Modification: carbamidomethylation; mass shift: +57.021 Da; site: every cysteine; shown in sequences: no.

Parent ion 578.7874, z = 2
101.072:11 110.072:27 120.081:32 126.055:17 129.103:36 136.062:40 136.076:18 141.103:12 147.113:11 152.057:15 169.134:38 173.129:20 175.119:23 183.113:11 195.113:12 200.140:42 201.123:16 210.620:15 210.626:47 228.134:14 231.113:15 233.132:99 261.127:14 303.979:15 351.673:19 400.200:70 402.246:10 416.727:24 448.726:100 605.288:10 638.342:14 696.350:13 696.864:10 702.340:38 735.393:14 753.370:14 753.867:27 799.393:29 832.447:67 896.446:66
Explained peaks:
175.12 → y1
605.29 → y4
702.34 → y5
351.67 → y5++
799.39 → y6
400.20 → y6++
896.45 → y7
448.73 → y7++
261.13 → b2
638.34 → y5-CH4SO
735.39 → y6-CH4SO
832.45 → y7-CH4SO
416.73 → y7-CH4SO++
233.13 → a2
195.11 → internal-PP
Shortlist:
#1 M(+15.99)LPPPPM(+15.99)WR (confidence 99%)
Elemental formula: C53H81N13O12S2
Precursor error: +2.9 ppm
Cleavages seen: 5 of 8
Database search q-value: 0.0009
Protein match: RNA-binding protein with serine-rich domain 1 (Rnps1, Q99M28)
Location: 256-264
Organism: Mus musculus
Measured neutral mass: 1155.560 Da

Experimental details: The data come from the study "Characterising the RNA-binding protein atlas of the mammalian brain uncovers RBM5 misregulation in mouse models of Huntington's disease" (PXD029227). organism=Mus musculus. Sample details: material: brain hemisphere dissociated cells; genotype: wild type (R6/2 littermate); treatment: UV cross-linked (254 nm); extract: oligo(dT) pull-down of RNA-bound peptides; method: Q Exactive HF, C18 nanoLC, DDA. Proteins were cut into peptides with trypsin. The spectra were recorded with HCD fragmentation.